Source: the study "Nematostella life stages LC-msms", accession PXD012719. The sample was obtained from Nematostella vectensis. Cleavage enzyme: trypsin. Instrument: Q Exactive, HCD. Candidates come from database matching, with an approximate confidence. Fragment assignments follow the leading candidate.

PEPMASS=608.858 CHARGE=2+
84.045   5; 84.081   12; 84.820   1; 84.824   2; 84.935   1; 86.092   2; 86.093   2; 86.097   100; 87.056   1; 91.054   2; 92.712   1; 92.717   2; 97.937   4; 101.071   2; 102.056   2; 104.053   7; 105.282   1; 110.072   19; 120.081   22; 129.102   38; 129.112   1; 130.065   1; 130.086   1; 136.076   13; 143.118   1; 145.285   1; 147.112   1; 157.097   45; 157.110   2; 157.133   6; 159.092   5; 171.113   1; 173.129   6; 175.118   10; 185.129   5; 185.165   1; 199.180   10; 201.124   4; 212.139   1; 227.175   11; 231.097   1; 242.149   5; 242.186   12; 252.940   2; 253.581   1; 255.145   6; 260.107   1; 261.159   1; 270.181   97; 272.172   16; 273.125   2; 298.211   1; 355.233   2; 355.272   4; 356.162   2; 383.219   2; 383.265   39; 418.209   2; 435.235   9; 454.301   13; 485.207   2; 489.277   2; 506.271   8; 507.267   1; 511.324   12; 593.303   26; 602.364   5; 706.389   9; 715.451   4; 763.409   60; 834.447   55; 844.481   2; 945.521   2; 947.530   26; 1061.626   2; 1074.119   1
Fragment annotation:
y1 +R: 175.118
y2 +P: 272.172
y3 +Y: 435.235
y4 +A: 506.271
y5 +S: 593.303
y6 +I: 706.389
y7 +G: 763.409
y8 +A: 834.447
y9 +I: 947.530
b1 +(carb)-L: 157.097
b2 +I: 270.181
b3 +I: 383.265
b4 +A: 454.301
b5 +G: 511.324
y1-18: 157.110
y2-17: 255.145
y3-17: 418.209
a1: 129.102
a2: 242.186
a3: 355.272
int. GI-28: 143.118
int. IA-28: 157.133
int. GI: 171.113
int. IS-28: 173.129
int. IA: 185.129
int. II-28: 199.180
int. IS: 201.124
int. II: 227.175
int. IAG: 242.149
int. IIA: 298.211
int. IIAG: 355.233
imm. L/I: 86.097
imm. R: 129.112
imm. Y: 136.076
Likeliest peptide: (carb)-LIIAGISAYPR
Estimated confidence: 90%
Could also be: -
Modified residues: carbamylation on the N-terminus
Chemical formula: C56H93N15O15
From protein: Serine hydroxymethyltransferase (NEMVEDRAFT_v1g129467, A7SS63)
Order not fixed by the main ion series: none